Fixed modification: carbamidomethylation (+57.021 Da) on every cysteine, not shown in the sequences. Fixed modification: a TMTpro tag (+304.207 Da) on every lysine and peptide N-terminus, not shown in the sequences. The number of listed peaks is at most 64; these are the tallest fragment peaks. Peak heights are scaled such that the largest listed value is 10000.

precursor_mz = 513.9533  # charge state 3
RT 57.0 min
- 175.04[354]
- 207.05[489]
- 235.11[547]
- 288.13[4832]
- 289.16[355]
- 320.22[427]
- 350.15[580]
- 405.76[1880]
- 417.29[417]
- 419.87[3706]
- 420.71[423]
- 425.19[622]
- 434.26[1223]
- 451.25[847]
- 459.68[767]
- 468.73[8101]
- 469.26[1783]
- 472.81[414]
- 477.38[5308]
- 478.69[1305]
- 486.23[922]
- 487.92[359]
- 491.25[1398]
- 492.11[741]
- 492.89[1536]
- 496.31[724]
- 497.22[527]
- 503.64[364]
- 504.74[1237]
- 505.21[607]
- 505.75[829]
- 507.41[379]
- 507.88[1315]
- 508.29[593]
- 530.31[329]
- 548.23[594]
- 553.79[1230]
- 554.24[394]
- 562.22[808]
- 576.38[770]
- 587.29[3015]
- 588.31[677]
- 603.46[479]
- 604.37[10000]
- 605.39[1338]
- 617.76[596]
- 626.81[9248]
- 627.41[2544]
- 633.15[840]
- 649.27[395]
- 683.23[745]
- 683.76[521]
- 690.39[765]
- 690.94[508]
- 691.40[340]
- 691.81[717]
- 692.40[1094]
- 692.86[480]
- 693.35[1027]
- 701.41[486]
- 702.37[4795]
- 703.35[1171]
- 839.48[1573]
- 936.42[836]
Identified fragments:
175.04 y1
288.13 y2
417.29 y3
530.31 y4
587.29 y5
702.37 y6
839.48 y7
936.42 y8
468.73 y8^2
434.26 b1
491.25 b2
604.37 b3
701.41 b4
419.87 b5^2
477.38 b6^2
562.22 b8^2
626.81 b9^2
576.38 a3
588.31 y5 isotope
605.39 b3 isotope
703.35 y6 isotope
Proposed peptide: EGLPHDGIELR
Chance of being right: 0.99
Also possible: -
PTMs: only the fixed ones | Theoretical neutral mass: 1538.8377 Da | Mass error: +0.2 ppm | Bonds covered: 10 of 10 | Species: Streptomyces formicae | Order not shown by the fragments: none

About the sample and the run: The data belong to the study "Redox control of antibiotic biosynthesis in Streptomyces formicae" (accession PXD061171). Derived from Streptomyces formicae. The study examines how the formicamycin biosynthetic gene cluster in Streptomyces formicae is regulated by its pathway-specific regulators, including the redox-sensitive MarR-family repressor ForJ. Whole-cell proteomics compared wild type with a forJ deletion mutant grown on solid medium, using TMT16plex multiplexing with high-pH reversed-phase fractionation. Recorded for this sample: material: whole-cell biomass; medium: SFM agar; time: 5 days growth. Digestion enzyme: trypsin. These are CID spectra acquired on Orbitrap Eclipse. Fragment m/z values are accurate only to about 0.5.